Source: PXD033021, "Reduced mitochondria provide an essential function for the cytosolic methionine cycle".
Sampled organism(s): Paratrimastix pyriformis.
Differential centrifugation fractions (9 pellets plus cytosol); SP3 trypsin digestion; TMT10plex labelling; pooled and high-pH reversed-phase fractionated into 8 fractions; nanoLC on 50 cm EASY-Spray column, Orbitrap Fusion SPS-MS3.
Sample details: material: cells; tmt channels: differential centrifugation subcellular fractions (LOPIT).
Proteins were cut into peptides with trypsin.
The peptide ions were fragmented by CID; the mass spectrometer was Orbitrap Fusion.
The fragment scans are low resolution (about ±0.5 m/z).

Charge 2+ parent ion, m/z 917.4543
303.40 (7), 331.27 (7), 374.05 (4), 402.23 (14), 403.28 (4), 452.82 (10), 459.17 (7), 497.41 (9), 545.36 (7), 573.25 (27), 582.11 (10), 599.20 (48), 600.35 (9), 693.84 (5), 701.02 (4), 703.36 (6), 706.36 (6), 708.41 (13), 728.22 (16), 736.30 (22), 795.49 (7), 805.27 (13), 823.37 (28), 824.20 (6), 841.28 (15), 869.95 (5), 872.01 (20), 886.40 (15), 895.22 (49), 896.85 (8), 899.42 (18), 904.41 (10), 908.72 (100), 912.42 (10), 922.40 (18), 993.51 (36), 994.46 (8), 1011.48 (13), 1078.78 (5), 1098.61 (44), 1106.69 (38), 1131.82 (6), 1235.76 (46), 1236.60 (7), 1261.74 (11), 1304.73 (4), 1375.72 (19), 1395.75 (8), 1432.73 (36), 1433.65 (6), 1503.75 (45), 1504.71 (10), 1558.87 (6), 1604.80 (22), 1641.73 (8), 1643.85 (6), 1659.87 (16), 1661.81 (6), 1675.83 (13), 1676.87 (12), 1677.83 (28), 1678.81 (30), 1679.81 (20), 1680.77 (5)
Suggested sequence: [TMT6plex]-TAGNYSVALEC[Carbamidomethyl]YTR
Confidence: 99%
Other contenders: n/a
Formula: C76[13C]4H125N20[15N]O26S | Calculated monoisotopic mass: 1832.8930 Da | Precursor error: +0.6 ppm | Share of listed intensity explained: 72% | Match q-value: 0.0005 | Source protein: Stress-induced-phosphoprotein 1 (PAPYR_2912, A0ABQ8UND4) | Organism: Paratrimastix pyriformis | Measured neutral mass: 1832.894 Da | Cleavage: one end was not made by the enzyme | Order not shown by the fragments: none
Annotated peaks:
303.40: a1
331.27: b1
374.05: a2
402.23: b2
403.28: b2 iso1
459.17: b3
497.41: y8-H2O²⁺
545.36: a4
573.25: b4
582.11: y4-NH3
599.20: y4
600.35: y4 iso1
708.41: a5
728.22: y5
736.30: b5
795.49: a6
805.27: b6-H2O
823.37: b6
824.20: b6 iso1
841.28: y6
904.41: b7-H2O
908.72: precursor-H2O²⁺
912.42: y7
922.40: b7
993.51: b8
994.46: b8 iso1
1011.48: y8
1098.61: y9
1106.69: b9
1235.76: b10
1236.60: b10 iso1
1261.74: y10
1375.72: y11
1395.75: b11
1432.73: y12
1433.65: y12 iso1
1503.75: y13
1504.71: y13 iso1
1558.87: b12
1641.73: b13-H2O
1659.87: b13